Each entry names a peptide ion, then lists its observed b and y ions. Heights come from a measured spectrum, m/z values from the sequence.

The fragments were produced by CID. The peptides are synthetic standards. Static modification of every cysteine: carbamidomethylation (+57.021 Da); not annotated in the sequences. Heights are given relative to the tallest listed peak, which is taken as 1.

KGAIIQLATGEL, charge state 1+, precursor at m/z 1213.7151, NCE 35
• 370.245 <0.020> [b(4)]
• 483.329 <0.100> [b(5)]
• 603.335 <0.010> [y(6)]
• 611.388 <0.100> [b(6)]
• 724.472 <0.270> [b(7)]
• 731.393 <0.040> [y(7)]
• 795.509 <0.340> [b(8)]
• 844.477 <0.020> [y(8)]
• 896.556 <0.380> [b(9)]
• 953.578 <0.210> [b(10)]
• 1082.620 <1.000> [b(11)]
• 1085.620 <0.040> [y(11)]

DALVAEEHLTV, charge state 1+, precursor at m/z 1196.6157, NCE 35
• 469.277 <0.040> [y(4)]
• 598.320 <0.020> [y(5)]
• 599.304 <0.010> [b(6)]
• 727.362 <0.030> [y(6)]
• 728.346 <0.070> [b(7)]
• 798.399 <0.060> [y(7)]
• 865.405 <0.460> [b(8)]
• 897.468 <0.030> [y(8)]
• 978.489 <1.000> [b(9)]
• 1010.552 <0.030> [y(9)]
• 1079.537 <0.460> [b(10)]
• 1081.589 <0.100> [y(10)]

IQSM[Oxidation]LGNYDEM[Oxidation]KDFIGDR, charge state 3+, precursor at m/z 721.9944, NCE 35
• 242.150 <0.060> [b(2)]
• 347.167 <0.020> [y(3)]
• 460.251 <0.010> [y(4)]
• 476.217 <0.010> [b(4)]
• 499.242 <0.030> [y(8)^2]
• 563.763 <0.030> [y(9)^2]
• 589.301 <0.020> [b(5)]
• 607.320 <0.030> [y(5)]
• 621.277 <0.010> [y(10)^2]
• 760.366 <0.030> [b(7)]
• 779.332 <0.020> [b(13)^2]
• 788.341 <0.160> [y(13)^2]
• 844.883 <0.080> [y(14)^2]
• 918.401 <0.090> [y(15)^2]
• 961.917 <1.000> [y(16)^2]
• 995.432 <0.010> [b(17)^2]
• 1025.946 <0.020> [y(17)^2]
• 1038.456 <0.010> [b(9)]